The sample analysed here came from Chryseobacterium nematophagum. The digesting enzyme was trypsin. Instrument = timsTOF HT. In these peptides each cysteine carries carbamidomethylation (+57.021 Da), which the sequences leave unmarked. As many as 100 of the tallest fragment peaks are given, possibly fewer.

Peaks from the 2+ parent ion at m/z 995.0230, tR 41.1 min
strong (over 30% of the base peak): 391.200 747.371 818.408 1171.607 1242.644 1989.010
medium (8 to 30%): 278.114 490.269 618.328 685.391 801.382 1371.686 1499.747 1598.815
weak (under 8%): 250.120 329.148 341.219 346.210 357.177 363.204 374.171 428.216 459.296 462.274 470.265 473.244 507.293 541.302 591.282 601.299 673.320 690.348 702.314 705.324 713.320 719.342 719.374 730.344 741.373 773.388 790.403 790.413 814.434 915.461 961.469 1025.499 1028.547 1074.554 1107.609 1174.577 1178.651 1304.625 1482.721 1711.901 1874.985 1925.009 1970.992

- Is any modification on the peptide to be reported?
  Yes. Modification list: oxidation on M10.

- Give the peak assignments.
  {"a2": 250.12, "b2": 278.11, "internal QEA": 329.15, "internal IVQ": 341.22, "y3": 346.21, "internal VQE": 357.18, "a3": 363.20, "b3-NH3": 374.17, "b3": 391.20, "internal VQEA": 428.22, "y4": 459.30, "a4": 462.27, "internal IVQE": 470.27, "b4-NH3": 473.24, "b4": 490.27, "b5-NH3": 601.30, "b5": 618.33, "y6": 685.39, "internal PIM(+15.99)EPE": 713.32, "a6": 719.37, "b6-NH3": 730.34, "y13-H2O++": 741.37, "b6": 747.37, "a7": 790.41, "b7-NH3": 801.38, "y7": 814.43, "b7": 818.41, "b8": 915.46, "y8": 961.47, "b9": 1028.55, "y9": 1074.55, "y10-CH4SO": 1107.61, "y10": 1171.61, "y11-CH4SO": 1178.65, "y11": 1242.64, "b11": 1304.63, "y12": 1371.69, "y13-NH3": 1482.72, "y13": 1499.75, "y14": 1598.82, "y15": 1711.90, "prec": 1989.01}

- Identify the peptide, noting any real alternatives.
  {"NYIVQEAPIM(+15.99)EPELQAK": "90%"}